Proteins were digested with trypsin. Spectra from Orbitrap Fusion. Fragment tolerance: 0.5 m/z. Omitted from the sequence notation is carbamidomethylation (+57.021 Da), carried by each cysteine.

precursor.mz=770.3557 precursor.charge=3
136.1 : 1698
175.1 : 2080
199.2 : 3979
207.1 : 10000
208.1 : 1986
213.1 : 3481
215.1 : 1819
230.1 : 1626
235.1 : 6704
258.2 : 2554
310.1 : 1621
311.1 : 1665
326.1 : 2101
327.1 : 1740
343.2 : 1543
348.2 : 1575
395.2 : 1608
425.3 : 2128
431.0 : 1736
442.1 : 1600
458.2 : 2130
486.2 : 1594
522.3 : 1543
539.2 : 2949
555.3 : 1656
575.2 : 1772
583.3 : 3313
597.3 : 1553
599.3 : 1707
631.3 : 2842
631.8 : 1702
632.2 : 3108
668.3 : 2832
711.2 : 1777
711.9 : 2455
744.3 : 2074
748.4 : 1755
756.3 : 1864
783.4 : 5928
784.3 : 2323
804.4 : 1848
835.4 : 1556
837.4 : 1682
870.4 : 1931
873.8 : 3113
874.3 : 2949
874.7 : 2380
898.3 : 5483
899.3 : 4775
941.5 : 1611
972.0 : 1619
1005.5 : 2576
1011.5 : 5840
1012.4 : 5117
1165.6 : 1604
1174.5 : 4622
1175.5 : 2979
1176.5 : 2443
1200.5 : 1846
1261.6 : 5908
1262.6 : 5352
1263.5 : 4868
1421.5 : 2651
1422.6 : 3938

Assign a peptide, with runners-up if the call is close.
SFLTNPDLCSYIDDENHLR, 99%

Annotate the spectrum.
- imm Y, 136.1
- y1+, 175.1
- a2+, 207.1
- y3++, 213.1
- b2+, 235.1
- b3+, 348.2
- y3+, 425.3
- y4-NH3+, 522.3
- y4+, 539.2
- y14+++, 583.3
- y10++, 631.3
- y5+, 668.3
- y11++, 711.2
- y6+, 783.4
- y6+ 13C, 784.3
- b8-H2O+, 870.4
- y14++, 873.8
- y7+, 898.3
- y8+ or b17++, 1011.5
- y9+, 1174.5
- y9+ 13C, 1175.5
- y10+, 1261.6
- y10+ 13C, 1262.6
- y11+, 1421.5

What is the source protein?
Peptidase C14, caspase catalytic subunit p20 (Tery_1841, Q114H7), residues 1054 to 1072.

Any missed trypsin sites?
Count: 0.

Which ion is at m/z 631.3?
The ion y10++ gives the peak at m/z 631.3; it corresponds to the last 10 residues (SYIDDENHLR), charge 2+.